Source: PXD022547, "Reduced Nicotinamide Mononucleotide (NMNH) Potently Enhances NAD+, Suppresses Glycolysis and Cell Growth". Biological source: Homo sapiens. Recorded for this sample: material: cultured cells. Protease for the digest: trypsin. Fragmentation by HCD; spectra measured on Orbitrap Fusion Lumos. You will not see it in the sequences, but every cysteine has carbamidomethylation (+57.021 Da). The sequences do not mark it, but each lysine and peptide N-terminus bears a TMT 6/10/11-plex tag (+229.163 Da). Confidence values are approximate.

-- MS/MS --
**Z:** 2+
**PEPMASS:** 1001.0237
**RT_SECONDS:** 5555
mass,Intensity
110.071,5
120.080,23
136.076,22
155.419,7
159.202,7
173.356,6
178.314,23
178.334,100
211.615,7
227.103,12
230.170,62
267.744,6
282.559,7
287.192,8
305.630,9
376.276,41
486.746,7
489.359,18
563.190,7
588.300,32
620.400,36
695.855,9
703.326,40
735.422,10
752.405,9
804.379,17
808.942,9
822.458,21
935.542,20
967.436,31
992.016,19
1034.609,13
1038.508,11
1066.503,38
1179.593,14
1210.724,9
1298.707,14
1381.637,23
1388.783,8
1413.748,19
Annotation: 376.276 (y1); 489.359 (y2); 620.400 (y3); 735.422 (y4); 822.458 (y5); 935.542 (y6); 1034.609 (y7); 1413.748 (y10); 287.192 (b1); 588.300 (b3); 703.326 (b4); 804.379 (b5); 967.436 (b6); 1066.503 (b7); 1179.593 (b8); 1381.637 (b10); 1038.508 (a7); 992.016 (p-18^2); 136.076 (immonium Y); 230.170 (whole tag)
Candidate peptides:
* GWDDTYVLSDMLK: 0.99
Chemical formula: C85[13C]8H143N17[15N]2O27S
Mass error: -0.1 ppm
Intensity explained: 63%
Bonds covered: 11 of 12
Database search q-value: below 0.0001
Source protein: eEF1A lysine and N-terminal methyltransferase (METTL13, Q8N6R0)
Location: 682-694
Protein's organism: Homo sapiens
Measured neutral mass: 2000.033 Da
Residues the ladder does not order: W2-D3